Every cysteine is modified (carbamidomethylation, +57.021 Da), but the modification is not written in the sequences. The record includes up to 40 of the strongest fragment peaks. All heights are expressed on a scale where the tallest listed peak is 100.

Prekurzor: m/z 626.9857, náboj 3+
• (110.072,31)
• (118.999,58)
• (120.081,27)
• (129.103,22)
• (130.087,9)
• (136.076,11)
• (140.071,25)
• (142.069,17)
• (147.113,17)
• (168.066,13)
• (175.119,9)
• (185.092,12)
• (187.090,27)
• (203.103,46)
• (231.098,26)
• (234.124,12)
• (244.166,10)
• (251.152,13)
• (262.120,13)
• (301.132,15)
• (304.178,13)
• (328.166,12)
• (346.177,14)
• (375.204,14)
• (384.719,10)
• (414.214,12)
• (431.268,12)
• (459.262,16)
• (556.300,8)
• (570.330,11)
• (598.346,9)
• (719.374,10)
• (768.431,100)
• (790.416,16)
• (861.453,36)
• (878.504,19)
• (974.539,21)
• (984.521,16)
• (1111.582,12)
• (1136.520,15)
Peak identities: 147.113 (y_1 +K); 719.374 (y_6); 790.416 (y_7 +A); 861.453 (y_8 +A); 974.539 (y_9 +L); 1111.582 (y_10 +H); 556.300 (y_10^2); 231.098 (b_2 +TE); 129.103 (y_1-H2O); 130.087 (y_1-NH3); 203.103 (a_2); 375.204 (internal-NFL); 414.214 (internal-LYH); 110.072 (imm. H); 120.081 (imm. F); 136.076 (imm. Y)
Hits:
  TENFLYHLAAAEQMLK (0.90)
Mods: none
Chemical formula: C85H131N21O25S
Mass error: +0.4 ppm
Intensity explained: 40%
Cleavages seen: 7 of 15
Measured neutral mass: 1877.935 Da
Order not fixed by the main ion series: T1-E2, N3-Y6, A11-L15

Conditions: In terms of species, the sample is from Homo sapiens. The technique used to fragment the peptides was HCD.